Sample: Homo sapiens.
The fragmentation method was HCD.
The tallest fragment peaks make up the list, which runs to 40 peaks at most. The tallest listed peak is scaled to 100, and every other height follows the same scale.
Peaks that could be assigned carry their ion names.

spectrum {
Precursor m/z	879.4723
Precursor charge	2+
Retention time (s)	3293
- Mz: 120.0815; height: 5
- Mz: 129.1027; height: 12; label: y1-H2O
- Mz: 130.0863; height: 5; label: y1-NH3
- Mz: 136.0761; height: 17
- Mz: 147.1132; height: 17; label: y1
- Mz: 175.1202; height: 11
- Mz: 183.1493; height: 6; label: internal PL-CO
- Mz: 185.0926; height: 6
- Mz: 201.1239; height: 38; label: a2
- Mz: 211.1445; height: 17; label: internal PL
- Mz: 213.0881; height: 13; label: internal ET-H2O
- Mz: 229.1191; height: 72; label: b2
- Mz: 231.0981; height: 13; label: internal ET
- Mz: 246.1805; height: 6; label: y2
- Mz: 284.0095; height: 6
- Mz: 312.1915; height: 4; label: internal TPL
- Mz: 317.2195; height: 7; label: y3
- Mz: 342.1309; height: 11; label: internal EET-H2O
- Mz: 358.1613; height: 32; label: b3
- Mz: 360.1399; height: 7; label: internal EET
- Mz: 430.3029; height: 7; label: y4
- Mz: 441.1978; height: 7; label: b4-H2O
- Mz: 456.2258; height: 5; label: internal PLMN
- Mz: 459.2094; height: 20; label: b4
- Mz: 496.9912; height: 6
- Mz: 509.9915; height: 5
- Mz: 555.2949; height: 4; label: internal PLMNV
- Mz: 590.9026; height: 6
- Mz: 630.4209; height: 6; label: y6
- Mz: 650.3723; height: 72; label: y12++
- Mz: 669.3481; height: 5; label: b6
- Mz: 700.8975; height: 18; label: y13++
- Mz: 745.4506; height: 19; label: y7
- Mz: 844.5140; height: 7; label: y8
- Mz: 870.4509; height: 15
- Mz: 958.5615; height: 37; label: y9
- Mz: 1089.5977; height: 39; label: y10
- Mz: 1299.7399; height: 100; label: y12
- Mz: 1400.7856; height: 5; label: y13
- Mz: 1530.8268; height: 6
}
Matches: {"VEETPLMNVDSILAVK": "firm"}
Formula: C77H132N18O26S
Calculated monoisotopic mass: 1756.9281 Da
Share of listed intensity explained: 88%
Bond coverage: 12 of 15
Source protein: Interferon alpha-21 (IFNA21, P01568)
Location: 129-144